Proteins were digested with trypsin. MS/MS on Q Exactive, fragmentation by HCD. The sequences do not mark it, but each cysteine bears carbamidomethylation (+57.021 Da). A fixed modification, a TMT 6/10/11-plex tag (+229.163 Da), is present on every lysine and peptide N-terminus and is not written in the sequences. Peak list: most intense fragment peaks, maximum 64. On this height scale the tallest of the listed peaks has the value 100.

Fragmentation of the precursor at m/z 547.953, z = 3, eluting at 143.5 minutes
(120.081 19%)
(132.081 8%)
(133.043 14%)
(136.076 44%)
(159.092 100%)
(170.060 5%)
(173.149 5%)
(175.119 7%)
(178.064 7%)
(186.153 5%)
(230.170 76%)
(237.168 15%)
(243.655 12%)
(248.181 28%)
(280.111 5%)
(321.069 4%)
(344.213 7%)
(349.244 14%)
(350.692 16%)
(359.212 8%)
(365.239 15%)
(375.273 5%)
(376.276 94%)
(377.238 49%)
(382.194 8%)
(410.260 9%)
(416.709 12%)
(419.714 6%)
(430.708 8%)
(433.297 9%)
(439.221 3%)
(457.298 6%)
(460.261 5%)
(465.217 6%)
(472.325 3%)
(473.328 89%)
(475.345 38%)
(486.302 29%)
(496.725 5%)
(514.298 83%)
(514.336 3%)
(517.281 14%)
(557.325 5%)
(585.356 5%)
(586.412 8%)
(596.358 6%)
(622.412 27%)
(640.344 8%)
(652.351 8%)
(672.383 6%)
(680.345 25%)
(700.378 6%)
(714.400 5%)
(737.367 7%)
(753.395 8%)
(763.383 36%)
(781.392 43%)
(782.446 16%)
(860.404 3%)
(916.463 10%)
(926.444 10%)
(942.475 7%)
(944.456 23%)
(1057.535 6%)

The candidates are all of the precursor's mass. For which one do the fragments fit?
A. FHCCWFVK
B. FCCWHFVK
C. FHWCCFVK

The answer is FHWCCFVK, option C. Matched fragment ions of the b and y series: 5 for A, 4 for B and 11 for C.

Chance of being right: 0.99
Identified fragments: imm(F) 120.081, imm(C(cam)) 133.043, imm(W) 159.092, whole tag 230.170, int. CC 321.069, a1 349.244, b3^2+ 350.692, y1 376.276, b1 377.238, b4^2+ 430.708, y2 475.345, a2 486.302, b2 514.298, y3 622.412, a3 672.383, b3 700.378, y4 782.446, b4 860.404, y5 942.475
Another precursor seems to contribute: ETGYTYILPK, charge 3, m/z 548.32; its peaks: b2 460.261, y2 473.328, b3 517.281, y3 586.412, b4 680.345, b5 781.392, b6 944.456, b7 1057.535